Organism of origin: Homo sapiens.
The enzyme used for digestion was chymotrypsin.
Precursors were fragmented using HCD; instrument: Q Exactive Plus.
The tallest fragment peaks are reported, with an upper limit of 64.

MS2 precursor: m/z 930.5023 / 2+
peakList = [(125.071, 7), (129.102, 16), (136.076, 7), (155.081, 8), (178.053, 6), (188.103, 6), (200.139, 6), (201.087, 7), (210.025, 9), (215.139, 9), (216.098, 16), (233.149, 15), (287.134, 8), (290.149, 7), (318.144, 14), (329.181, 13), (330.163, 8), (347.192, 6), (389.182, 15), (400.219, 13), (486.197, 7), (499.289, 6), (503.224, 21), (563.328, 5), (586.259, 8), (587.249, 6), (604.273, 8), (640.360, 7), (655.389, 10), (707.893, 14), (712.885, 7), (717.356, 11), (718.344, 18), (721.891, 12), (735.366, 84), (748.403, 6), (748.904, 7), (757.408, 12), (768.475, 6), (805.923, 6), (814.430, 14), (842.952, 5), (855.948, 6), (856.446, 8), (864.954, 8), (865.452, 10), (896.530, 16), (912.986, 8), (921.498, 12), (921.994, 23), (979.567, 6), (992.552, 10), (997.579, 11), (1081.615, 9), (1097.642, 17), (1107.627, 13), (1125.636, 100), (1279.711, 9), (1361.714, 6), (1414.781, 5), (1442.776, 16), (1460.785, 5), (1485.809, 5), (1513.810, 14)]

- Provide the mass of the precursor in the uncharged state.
  Neutral mass = 2 × (m/z − 1.00728) = 1858.990 Da.

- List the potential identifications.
  EAAKVRIQTQPGYANTL
Conf.: 99%

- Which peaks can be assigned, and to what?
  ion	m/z
y2 +TL	233.149
y3 +N	347.192
y7	735.366
y12	1361.714
y13 +V	1460.785
b2 +EA	201.087
b4 +AK	400.219
b5 +V	499.289
b6 +R	655.389
b7 +I	768.475
b8 +Q	896.530
b9 +T	997.579
b10 +Q	1125.636
b12 +PG	1279.711
b12++	640.360
b13 +Y	1442.776
b13++	721.891
b14 +A	1513.810
b14++	757.408
b15++ +N	814.430
b16++ +T	864.954
y2-H2O	215.139
y3-H2O	329.181
y3-NH3	330.163
y7-H2O	717.356
y7-NH3	718.344
b9-H2O	979.567
b10-H2O	1107.627
b13-H2O++	712.885
b14-H2O++	748.403
b15-NH3++	805.923
b16-H2O++	855.948
b16-NH3++	856.446
a10	1097.642
a13	1414.781
a14	1485.809
precursor-H2O++	921.498
precursor-NH3++	921.994
internal-PG	155.081
internal-NT-CO	188.103
internal-AK	200.139
internal-NT	216.098
internal-ANT	287.134
internal-PGY	318.144
internal-PGYA	389.182
internal-PGYAN	503.224
internal-PGYANT	604.273
imm Y	136.076
b14-H2O++ M+1	748.904
b16++ M+1	865.452